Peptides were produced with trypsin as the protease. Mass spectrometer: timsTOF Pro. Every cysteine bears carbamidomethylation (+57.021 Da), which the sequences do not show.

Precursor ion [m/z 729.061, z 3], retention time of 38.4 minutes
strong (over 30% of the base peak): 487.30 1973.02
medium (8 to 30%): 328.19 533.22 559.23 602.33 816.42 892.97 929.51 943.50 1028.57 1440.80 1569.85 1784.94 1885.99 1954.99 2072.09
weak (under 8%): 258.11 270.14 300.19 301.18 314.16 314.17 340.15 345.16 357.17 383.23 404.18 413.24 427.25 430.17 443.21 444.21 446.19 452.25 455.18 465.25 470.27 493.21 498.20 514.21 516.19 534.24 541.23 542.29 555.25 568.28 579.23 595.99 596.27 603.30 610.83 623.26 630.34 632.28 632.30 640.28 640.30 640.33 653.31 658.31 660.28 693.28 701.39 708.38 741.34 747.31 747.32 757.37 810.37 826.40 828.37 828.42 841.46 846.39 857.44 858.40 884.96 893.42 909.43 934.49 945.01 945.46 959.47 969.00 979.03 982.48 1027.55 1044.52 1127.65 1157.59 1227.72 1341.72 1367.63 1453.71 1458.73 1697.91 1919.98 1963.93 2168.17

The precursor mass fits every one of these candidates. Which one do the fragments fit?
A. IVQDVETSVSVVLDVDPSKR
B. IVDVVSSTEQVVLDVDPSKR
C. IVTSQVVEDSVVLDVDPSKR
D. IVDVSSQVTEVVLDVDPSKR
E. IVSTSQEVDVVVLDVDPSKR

Option: E; peptide: IVSTSQEVDVVVLDVDPSKR. Matched b and y ion counts: 11 for A, 13 for B, 14 for C, 13 for D and 21 for E.

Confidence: confident, 99%
Marked peaks: 1973.02: y18 | 487.30: y4 | 1028.57: y9 | 1784.94: y16 | 816.42: y7 | 929.51: y8 | 1569.85: y14 | 2072.09: y19 | 1954.99: y18-H2O | 943.50: y17++ | 1885.99: y17 | 602.33: y5 | 1440.80: y13 | 892.97: y16++ | 328.19: int(VLD) | 701.39: y6 | 470.27: b5-H2O | 1697.91: y15 | 300.19: b3 | 465.25: y8++ | 1127.65: y10 | 1341.72: y12 | 383.23: b4-H2O | 1027.55: y19-H2O++ | 404.18: int(STSQ) | 258.11: int(QE) | 427.25: int(VVLD) | 959.47: b9 | 444.21: int(SQEV) | 413.24: int(VDVV) | 314.17: int(VDV) | 934.49: y17-H2O++ | 357.17: int(QEV) | 1157.59: b11 | 446.19: int(TSQE)